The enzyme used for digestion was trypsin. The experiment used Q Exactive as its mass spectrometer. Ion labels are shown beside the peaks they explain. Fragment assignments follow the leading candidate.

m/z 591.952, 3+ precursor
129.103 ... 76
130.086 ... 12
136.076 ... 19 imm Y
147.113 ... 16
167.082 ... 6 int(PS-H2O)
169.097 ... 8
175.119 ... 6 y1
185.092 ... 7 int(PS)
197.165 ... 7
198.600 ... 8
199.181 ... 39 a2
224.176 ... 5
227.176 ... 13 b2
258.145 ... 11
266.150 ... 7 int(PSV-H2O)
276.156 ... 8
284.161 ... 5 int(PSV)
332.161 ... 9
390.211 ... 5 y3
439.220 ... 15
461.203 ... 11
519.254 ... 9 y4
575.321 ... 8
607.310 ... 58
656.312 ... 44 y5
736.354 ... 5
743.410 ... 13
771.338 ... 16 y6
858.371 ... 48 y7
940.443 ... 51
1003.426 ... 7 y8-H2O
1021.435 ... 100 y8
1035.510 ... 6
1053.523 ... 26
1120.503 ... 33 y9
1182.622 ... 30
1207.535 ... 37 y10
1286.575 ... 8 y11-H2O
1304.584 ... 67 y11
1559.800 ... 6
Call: LLENPSVYSDHEQSR [99%]
Elemental formula: C75H116N22O28; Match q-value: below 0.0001; Order not fixed by the main ion series: E3-N4, Q13-S14
Further peaks fit a co-eluting peptide: KLGFEPAYEK, charge 2, m/z 591.32; its peaks: y1 at 147.113 | y2 at 276.156 | y3 at 439.220 | b5 at 575.321 | y5 at 607.310 | y6 at 736.354 | b7 at 743.410 | y8 at 940.443 | b9 at 1035.510 | y9 at 1053.523